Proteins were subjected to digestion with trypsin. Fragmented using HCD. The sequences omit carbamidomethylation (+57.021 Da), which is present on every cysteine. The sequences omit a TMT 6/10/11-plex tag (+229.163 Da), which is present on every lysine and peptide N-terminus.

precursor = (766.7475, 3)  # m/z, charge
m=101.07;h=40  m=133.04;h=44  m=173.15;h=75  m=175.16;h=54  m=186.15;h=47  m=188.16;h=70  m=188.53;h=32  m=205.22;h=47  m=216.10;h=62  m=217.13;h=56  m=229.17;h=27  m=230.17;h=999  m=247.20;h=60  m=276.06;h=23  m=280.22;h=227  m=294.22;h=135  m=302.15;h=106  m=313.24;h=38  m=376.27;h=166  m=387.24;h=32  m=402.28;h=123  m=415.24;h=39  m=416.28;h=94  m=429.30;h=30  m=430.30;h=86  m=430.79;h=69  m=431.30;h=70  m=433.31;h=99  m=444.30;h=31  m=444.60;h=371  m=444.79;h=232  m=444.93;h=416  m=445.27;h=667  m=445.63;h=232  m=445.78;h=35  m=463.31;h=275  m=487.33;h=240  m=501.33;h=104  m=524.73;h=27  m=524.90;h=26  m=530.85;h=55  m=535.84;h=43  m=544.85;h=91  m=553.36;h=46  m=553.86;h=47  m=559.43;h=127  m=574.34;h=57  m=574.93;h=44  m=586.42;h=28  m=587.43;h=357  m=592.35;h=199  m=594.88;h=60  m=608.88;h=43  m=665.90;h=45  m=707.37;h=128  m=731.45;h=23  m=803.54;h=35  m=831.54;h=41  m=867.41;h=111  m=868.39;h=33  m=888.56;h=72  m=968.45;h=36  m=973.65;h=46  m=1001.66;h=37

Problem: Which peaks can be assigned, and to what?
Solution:
376.27,y1+ +K
463.31,y2+ +S
592.35,y3+ +E
707.37,y4+ +D
867.41,y5+ +C
968.45,y6+ +T
587.43,b1+ +K
294.22,b1++
831.54,b3+ +PF
416.28,b3++
888.56,b4+ +G
444.79,b4++
1001.66,b5+ +L
501.33,b5++
544.85,b6++ +S
608.88,b7++ +Q
665.90,b8++ +N
574.34,y3-H2O+
535.84,b6-H2O++
559.43,a1+
973.65,a5+
302.15,int(PFG)
415.24,int(PFGL)
101.07,imm. Q
133.04,imm. C(cam)
230.17,intact tag

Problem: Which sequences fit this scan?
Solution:
  KPFGLSQNTCDESK 0.99

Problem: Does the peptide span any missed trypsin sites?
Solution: It has none.